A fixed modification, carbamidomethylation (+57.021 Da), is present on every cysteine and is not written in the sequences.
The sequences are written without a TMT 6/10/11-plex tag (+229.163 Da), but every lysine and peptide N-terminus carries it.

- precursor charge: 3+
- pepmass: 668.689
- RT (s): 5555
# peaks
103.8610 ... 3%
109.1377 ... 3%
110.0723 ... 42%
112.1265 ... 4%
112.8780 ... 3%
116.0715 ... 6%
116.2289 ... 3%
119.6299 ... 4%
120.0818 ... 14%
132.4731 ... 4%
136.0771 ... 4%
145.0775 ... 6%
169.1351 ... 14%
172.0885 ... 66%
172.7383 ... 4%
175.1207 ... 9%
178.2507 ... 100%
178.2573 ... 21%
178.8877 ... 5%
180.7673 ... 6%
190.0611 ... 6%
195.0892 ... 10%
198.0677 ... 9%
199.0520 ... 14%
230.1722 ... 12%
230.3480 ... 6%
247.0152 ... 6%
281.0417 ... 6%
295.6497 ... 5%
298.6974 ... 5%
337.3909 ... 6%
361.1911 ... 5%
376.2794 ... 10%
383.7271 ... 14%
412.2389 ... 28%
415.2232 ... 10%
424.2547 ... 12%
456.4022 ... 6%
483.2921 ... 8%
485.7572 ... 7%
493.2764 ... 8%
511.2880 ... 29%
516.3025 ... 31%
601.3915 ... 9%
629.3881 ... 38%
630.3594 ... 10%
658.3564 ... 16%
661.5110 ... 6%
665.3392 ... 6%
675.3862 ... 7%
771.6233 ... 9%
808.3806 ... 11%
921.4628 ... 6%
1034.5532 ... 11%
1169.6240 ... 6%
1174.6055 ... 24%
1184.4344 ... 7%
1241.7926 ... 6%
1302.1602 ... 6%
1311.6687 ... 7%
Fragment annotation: 110.0723 is imm H | 120.0818 is imm F | 175.1207 is y1 | 230.1722 is cleaved tag | 383.7271 is b5^2 | 412.2389 is b6^2 | 485.7572 is b7^2 | 516.3025 is b3 | 601.3915 is a4 | 629.3881 is b4 | 808.3806 is y6 | 921.4628 is y7 | 1034.5532 is y8 | 1174.6055 is y10-CH4SO | 1311.6687 is y11-CH4SO
Hits:
1) TNAIHGM(+15.99)LLNGWFER (99%)
Formula: C87[13C]4H139N24[15N]O24S; Calculated monoisotopic mass: 2003.0250 Da; Intensity explained: 35%; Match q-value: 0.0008; Protein match: Uroporphyrinogen decarboxylase (URO-D) domain-containing protein (Dhaf_1897, B8FQP8); Measured neutral mass: 2003.045 Da; Residues whose order the peaks leave open: T1-A3, N10-E14

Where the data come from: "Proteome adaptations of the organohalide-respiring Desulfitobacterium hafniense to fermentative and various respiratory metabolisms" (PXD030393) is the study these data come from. The sample was sourced from Desulfitobacterium hafniense DCB-2. Digestion enzyme: trypsin. MS instrument: Orbitrap Fusion Lumos | fragmentation: HCD.